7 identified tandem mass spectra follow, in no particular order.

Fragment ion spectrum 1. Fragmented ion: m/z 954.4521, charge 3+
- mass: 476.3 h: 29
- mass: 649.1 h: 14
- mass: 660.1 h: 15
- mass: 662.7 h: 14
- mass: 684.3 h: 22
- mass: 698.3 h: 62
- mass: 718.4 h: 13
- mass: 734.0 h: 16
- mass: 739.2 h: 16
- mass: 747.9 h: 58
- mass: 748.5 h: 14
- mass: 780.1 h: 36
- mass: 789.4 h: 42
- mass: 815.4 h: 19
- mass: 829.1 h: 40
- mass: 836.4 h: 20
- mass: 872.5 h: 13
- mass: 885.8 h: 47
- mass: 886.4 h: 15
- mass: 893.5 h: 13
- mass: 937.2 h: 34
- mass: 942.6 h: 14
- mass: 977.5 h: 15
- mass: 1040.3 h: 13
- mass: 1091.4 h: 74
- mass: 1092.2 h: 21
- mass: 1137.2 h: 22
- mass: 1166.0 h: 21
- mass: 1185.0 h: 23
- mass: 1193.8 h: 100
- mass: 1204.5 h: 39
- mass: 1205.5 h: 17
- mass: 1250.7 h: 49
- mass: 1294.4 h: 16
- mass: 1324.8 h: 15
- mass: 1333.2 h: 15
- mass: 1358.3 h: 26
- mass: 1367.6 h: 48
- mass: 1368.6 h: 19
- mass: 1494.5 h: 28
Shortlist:
  VPNLEDDFGHEAAVYLNDC(cam)LLNSQK (99%)
Theoretical neutral mass: 2860.3338 Da
Share of listed intensity explained: 72%
Cleavages seen: 13 of 24
Interpreted peaks: 476.3 = y4; 977.5 = y8; 1091.4 = y9 +N; 1204.5 = y10 +L; 1367.6 = y11 +Y; 734.0 = y12++ +V; 1040.3 = y18++; 1333.2 = y23++; 662.7 = b12++; 698.3 = b13++ +A; 1494.5 = b14 +V; 747.9 = b14++; 829.1 = b15++ +Y; 885.8 = b16++ +L; 1137.2 = b20++; 1193.8 = b21++ +L; 1250.7 = b22++ +N; 1294.4 = b23++ +S; 1358.3 = b24++ +Q; 684.3 = y11++ or y6-H2O; 1185.0 = b21-NH3++ or b21-H2O++; 1092.2 = y9 M+1; 1205.5 = y10 M+1; 1368.6 = y11 M+1

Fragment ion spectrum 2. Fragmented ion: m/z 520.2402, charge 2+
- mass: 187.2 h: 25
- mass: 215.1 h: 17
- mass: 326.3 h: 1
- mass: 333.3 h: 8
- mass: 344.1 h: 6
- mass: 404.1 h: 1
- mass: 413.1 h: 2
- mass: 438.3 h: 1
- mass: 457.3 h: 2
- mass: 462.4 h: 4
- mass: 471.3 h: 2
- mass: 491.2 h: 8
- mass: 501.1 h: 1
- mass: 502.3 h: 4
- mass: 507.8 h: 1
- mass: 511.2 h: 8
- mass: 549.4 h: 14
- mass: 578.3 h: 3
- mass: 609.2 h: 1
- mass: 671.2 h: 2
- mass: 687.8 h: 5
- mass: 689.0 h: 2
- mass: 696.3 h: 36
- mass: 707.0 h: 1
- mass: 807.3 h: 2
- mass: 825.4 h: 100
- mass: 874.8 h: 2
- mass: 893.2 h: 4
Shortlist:
  DVEFSEWK (99%)
Theoretical neutral mass: 1038.4658 Da
Share of listed intensity explained: 89%
Cleavages seen: 6 of 7
Source protein: Leucine aminopeptidase 2, chloroplastic (Os02g0794700, Q6K669)
Interpreted peaks: 333.3 = y2 +WK; 462.4 = y3 +E; 549.4 = y4 +S; 696.3 = y5 +F; 825.4 = y6 +E; 215.1 = b2 +DV; 344.1 = b3 +E; 491.2 = b4 +F; 578.3 = b5 +S; 893.2 = b7 +EW; 807.3 = y6-H2O; 187.2 = a2; 511.2 = parent-H2O++

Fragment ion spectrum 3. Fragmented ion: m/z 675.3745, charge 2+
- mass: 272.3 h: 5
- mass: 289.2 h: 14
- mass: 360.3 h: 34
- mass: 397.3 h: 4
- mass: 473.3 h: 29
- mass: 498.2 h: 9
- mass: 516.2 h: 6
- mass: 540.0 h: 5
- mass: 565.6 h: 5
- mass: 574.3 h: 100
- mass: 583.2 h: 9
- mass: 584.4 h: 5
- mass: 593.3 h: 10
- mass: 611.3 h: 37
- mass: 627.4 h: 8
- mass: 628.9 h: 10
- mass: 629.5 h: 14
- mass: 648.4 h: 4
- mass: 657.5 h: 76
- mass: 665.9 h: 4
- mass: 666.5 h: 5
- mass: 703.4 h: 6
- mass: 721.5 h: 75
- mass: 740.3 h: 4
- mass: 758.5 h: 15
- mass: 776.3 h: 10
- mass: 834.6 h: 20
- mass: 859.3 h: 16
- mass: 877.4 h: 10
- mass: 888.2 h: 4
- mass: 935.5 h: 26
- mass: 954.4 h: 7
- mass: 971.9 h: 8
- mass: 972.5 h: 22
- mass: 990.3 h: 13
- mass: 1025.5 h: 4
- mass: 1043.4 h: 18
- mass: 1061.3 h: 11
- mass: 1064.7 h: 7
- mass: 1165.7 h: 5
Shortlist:
  LATETLFTIANR (99%)
Theoretical neutral mass: 1348.7351 Da
Share of listed intensity explained: 73%
Cleavages seen: 9 of 11
Interpreted peaks: 289.2 = y2 +NR; 360.3 = y3 +A; 473.3 = y4 +I; 574.3 = y5 +T; 721.5 = y6 +F; 834.6 = y7 +L; 935.5 = y8 +T; 1064.7 = y9 +E; 1165.7 = y10 +T; 583.2 = y10++; 516.2 = b5; 629.5 = b6 +L; 776.3 = b7 +F; 877.4 = b8 +T; 990.3 = b9 +I; 272.3 = y2-NH3; 703.4 = y6-H2O; 397.3 = b4-H2O; 498.2 = b5-H2O; 611.3 = b6-H2O; 758.5 = b7-H2O; 859.3 = b8-H2O; 972.5 = b9-H2O; 666.5 = parent-H2O++

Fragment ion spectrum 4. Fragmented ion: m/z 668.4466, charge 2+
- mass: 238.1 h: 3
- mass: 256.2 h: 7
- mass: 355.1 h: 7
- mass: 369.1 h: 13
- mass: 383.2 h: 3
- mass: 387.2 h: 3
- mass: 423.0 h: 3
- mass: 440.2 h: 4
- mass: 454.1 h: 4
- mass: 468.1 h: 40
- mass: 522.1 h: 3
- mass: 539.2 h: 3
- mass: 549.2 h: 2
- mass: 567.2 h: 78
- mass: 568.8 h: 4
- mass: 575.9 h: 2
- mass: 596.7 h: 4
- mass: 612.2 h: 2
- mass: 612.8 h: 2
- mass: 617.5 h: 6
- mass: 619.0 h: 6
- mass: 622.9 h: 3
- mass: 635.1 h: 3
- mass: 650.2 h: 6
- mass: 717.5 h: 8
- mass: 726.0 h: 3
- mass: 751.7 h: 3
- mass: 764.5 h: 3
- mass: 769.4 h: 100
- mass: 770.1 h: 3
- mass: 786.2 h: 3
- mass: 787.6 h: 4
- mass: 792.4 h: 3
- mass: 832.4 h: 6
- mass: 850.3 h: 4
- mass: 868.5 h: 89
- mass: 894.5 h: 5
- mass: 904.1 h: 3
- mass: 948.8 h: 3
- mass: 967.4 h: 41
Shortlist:
  ALALVVPSVVVLR (99%)
Theoretical neutral mass: 1334.8650 Da
Share of listed intensity explained: 77%
Cleavages seen: 4 of 12
Source protein: PDZ domain-containing protein (OsJ_08121, B9F2C1)
Interpreted peaks: 387.2 = y3 +VLR; 769.4 = y7; 868.5 = y8 +V; 967.4 = y9 +V; 369.1 = b4; 468.1 = b5 +V; 567.2 = b6 +V; 238.1 = b3-H2O; 549.2 = b6-H2O; 832.4 = b9-H2O; 440.2 = a5

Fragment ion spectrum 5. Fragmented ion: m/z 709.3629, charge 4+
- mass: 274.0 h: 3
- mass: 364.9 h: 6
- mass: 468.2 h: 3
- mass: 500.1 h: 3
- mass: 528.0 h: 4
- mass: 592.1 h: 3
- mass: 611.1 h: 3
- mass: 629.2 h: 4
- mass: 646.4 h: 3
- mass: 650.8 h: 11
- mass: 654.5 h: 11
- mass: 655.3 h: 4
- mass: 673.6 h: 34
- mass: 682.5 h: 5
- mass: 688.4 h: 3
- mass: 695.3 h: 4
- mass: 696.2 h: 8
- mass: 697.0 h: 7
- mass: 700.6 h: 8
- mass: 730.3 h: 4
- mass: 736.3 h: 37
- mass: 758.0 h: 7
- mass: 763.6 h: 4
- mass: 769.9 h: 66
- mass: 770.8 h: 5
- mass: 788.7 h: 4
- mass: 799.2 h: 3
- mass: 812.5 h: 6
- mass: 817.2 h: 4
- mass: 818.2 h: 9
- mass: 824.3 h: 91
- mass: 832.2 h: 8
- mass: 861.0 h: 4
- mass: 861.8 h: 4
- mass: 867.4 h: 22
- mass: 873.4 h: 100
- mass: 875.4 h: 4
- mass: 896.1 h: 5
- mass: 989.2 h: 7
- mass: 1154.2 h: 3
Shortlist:
  GC(cam)FYTTSGGLQSFEHPLNELKPVPR (99%)
Theoretical neutral mass: 2833.3857 Da
Share of listed intensity explained: 79%
Cleavages seen: 9 of 24
Interpreted peaks: 468.2 = y4; 650.8 = y11++; 896.1 = y15++; 654.5 = y17+++ +GL; 673.6 = y18+++ +G; 736.3 = y20+++ +TS; 769.9 = y21+++ +T; 824.3 = y22+++ +Y; 873.4 = y23+++ +F; 364.9 = b3 +GC(cam)F; 528.0 = b4 +Y; 629.2 = b5 +T; 817.2 = b7 +TS; 818.2 = y22-H2O+++; 611.1 = b5-H2O; 799.2 = b7-H2O; 867.4 = y23-H2O+++ or y23-NH3+++

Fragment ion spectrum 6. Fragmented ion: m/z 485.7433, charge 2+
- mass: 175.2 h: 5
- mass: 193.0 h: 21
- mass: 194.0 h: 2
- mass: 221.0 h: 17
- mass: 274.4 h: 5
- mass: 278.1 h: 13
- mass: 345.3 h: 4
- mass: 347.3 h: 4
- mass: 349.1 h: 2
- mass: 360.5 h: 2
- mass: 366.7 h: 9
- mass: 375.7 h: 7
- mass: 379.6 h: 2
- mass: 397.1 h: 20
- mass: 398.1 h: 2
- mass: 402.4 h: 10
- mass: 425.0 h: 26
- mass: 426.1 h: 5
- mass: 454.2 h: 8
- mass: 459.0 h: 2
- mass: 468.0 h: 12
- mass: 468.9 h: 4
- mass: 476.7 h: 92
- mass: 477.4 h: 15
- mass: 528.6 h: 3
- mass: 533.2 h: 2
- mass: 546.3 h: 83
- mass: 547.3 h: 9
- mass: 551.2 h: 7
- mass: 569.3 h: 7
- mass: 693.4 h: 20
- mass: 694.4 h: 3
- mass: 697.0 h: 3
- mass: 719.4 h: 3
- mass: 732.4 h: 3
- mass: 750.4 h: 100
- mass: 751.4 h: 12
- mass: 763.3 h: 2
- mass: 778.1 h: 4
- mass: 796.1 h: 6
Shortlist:
  GYGFGSGAVR (99%)
Theoretical neutral mass: 969.4668 Da
Share of listed intensity explained: 85%
Cleavages seen: 7 of 9
Interpreted peaks: 175.2 = y1 +R; 274.4 = y2 +V; 345.3 = y3 +A; 402.4 = y4 +G; 546.3 = y6 +GS; 693.4 = y7 +F; 347.3 = y7++; 750.4 = y8 +G; 375.7 = y8++; 221.0 = b2 +GY; 278.1 = b3 +G; 425.0 = b4 +F; 569.3 = b6 +GS; 732.4 = y8-H2O; 551.2 = b6-H2O; 193.0 = a2; 397.1 = a4; 476.7 = parent-H2O++; 426.1 = b4 M+1; 547.3 = y6 M+1; 694.4 = y7 M+1; 751.4 = y8 M+1

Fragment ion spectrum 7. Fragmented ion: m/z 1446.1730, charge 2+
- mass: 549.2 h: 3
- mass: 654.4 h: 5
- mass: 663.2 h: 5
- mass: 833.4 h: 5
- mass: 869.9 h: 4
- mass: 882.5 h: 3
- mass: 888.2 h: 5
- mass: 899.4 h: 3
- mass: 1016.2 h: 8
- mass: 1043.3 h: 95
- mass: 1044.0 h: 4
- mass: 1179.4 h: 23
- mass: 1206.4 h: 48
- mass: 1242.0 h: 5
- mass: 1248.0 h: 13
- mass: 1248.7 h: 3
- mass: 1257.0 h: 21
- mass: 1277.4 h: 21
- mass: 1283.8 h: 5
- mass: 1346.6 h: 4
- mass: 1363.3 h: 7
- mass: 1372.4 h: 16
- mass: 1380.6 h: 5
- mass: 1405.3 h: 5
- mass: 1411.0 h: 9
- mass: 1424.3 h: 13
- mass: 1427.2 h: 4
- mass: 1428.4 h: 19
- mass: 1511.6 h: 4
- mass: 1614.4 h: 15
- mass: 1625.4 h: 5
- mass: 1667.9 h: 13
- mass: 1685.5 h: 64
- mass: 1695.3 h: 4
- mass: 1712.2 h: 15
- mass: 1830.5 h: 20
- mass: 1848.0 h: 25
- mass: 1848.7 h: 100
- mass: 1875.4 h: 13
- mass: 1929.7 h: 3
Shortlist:
  LGPSEAVSFQYSNSFAYPLAVANVAC(cam)E (90%)
Theoretical neutral mass: 2890.3484 Da
Share of listed intensity explained: 71%
Cleavages seen: 11 of 26
Source protein: TPD1 protein homolog 1B (TDL1B, Q8S6P9)
Interpreted peaks: 663.2 = y6; 833.4 = y8 +AV; 1043.3 = y10 +PL; 1206.4 = y11 +Y; 1277.4 = y12 +A; 1424.3 = y13 +F; 1511.6 = y14 +S; 1625.4 = y15 +N; 1875.4 = y17 +YS; 888.2 = b9; 1016.2 = b10 +Q; 1179.4 = b11 +Y; 1380.6 = b13 +SN; 1614.4 = b15 +SF; 1685.5 = b16 +A; 1848.7 = b17 +Y; 1363.3 = b13-NH3; 1830.5 = b17-H2O

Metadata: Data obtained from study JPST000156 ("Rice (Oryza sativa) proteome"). The sample material stems from Oryza sativa. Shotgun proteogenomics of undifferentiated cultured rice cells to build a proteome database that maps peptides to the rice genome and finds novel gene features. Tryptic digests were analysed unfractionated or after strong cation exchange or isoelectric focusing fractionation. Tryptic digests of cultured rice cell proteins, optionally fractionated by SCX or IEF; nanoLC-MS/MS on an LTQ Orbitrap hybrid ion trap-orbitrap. Peptides were produced with trypsin as the protease. Data were collected on LTQ Orbitrap. Fragments were measured at unit resolution, so match them within 0.5 m/z.